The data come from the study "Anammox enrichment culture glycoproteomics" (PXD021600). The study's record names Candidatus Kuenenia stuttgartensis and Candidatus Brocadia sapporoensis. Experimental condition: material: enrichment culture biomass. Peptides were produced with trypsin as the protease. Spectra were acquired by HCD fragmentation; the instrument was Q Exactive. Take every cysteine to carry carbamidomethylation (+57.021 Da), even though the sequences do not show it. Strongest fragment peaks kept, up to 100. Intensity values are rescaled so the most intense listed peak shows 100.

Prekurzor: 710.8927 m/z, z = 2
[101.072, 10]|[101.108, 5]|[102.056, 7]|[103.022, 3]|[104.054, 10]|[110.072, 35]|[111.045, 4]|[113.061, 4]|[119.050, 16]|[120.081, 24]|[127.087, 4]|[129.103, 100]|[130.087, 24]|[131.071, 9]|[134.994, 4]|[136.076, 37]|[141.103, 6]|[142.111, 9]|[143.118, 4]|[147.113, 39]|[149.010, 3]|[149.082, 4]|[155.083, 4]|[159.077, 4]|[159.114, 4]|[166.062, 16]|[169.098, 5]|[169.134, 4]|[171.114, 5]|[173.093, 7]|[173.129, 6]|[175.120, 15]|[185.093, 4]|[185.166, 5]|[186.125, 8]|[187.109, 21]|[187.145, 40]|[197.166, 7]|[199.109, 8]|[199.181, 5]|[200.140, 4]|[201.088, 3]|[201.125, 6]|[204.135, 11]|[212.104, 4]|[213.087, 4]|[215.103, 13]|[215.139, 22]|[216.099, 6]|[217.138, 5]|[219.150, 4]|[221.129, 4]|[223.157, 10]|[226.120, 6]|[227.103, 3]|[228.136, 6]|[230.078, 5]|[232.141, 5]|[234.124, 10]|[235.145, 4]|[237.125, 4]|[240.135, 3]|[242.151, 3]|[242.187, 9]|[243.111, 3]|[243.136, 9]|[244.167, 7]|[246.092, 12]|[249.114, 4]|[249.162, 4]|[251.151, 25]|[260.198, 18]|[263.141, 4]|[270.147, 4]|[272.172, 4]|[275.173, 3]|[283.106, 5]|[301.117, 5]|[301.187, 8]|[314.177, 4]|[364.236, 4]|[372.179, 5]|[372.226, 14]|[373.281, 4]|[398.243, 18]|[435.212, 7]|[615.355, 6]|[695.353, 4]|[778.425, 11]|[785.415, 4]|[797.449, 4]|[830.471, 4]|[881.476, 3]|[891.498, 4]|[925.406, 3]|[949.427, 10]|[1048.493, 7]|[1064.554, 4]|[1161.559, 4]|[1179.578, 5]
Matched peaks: a1 101.108; imm(E) 102.056; y1-H2O 129.103; y1-NH3 130.087; imm(Y) 136.076; y1 147.113; b2 242.187; y2 260.198; y3 373.281; b8 949.427; b9 1048.493; y9 1064.554; b10 1161.559; y10 1179.578
Best match: KLDEYANDVIIK
Match confidence: secure, 99%
Modified residues: none
Formula: C64H105N15O21
Theoretical neutral mass: 1419.7609 Da
Share of listed intensity explained: 29%
Bonds covered: 6 of 11
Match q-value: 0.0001
Observed mass: 1419.771 Da